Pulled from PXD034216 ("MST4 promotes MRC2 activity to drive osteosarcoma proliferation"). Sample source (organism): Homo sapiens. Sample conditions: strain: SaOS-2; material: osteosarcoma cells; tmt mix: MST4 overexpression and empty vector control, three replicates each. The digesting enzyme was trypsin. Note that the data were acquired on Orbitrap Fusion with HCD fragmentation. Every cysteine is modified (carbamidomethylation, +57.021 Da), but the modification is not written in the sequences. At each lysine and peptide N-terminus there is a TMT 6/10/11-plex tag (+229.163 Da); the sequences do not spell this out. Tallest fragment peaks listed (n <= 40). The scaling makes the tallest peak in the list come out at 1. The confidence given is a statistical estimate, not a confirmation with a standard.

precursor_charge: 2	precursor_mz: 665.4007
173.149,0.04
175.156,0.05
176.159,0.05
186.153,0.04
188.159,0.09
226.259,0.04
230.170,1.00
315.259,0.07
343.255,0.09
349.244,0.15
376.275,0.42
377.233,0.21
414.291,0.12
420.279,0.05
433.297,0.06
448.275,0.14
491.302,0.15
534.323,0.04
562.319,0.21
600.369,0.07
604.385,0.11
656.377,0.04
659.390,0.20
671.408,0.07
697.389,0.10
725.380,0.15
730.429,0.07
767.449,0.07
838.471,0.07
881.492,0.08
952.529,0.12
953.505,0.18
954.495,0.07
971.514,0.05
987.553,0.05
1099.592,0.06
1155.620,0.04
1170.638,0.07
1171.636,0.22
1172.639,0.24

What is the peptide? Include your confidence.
{"IAWAPEGK": 0.99}

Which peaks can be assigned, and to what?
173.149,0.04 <unknown>
175.156,0.05 <unknown>
176.159,0.05 <unknown>
186.153,0.04 <unknown>
188.159,0.09 <unknown>
226.259,0.04 <unknown>
230.170,1.00 <whole tag>
315.259,0.07 <a1>
343.255,0.09 <b1>
349.244,0.15 <unknown>
376.275,0.42 <y1>
377.233,0.21 <unknown>
414.291,0.12 <b2>
420.279,0.05 <unknown>
433.297,0.06 <y2>
448.275,0.14 <unknown>
491.302,0.15 <unknown>
534.323,0.04 <unknown>
562.319,0.21 <unknown>
600.369,0.07 <b3>
604.385,0.11 <unknown>
656.377,0.04 <unknown>
659.390,0.20 <y4>
671.408,0.07 <b4>
697.389,0.10 <unknown>
725.380,0.15 <unknown>
730.429,0.07 <y5>
767.449,0.07 <unknown>
838.471,0.07 <unknown>
881.492,0.08 <unknown>
952.529,0.12 <unknown>
953.505,0.18 <unknown>
954.495,0.07 <unknown>
971.514,0.05 <unknown>
987.553,0.05 <y7>
1099.592,0.06 <unknown>
1155.620,0.04 <unknown>
1170.638,0.07 <unknown>
1171.636,0.22 <unknown>
1172.639,0.24 <unknown>

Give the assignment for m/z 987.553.
m/z 987.553 represents y7, namely the last 7 residues (AWAPEGK), charge 1+.

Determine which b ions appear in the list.
b1, b2, b3 and b4.